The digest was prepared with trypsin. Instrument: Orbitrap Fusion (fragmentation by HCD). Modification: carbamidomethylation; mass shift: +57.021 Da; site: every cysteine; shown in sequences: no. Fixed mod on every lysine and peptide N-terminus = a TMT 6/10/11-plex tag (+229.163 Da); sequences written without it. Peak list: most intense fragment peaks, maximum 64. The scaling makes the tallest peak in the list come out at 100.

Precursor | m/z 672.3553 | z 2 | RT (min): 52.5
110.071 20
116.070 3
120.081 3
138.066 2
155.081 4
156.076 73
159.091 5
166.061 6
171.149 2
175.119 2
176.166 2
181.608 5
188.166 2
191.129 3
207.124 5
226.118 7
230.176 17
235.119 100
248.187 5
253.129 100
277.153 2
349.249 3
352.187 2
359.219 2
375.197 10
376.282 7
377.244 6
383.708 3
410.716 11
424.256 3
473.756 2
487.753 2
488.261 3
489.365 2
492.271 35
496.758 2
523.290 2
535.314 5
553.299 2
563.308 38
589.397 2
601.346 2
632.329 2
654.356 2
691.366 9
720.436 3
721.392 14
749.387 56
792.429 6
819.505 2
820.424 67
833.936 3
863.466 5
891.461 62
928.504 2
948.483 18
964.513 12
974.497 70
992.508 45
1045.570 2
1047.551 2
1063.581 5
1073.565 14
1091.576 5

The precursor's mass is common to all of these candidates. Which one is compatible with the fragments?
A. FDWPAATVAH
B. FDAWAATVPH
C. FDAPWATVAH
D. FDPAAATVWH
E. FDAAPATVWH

Result: B, FDAWAATVPH.

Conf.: 99%
Annotation:
y1	156.076
y2	253.129
b1	377.244
b2	492.271
b3	563.308
b4	749.387
b5	820.424
b6	891.461
b7	992.508
b8	1091.576
y1-H2O	138.066
y2-H2O	235.119
b7-H2O	974.497
b8-H2O	1073.565
a1	349.249
a3	535.314
a4	721.392
a5	792.429
a6	863.466
a7	964.513
a8	1063.581
imm. H	110.071
imm. F	120.081
imm. W	159.091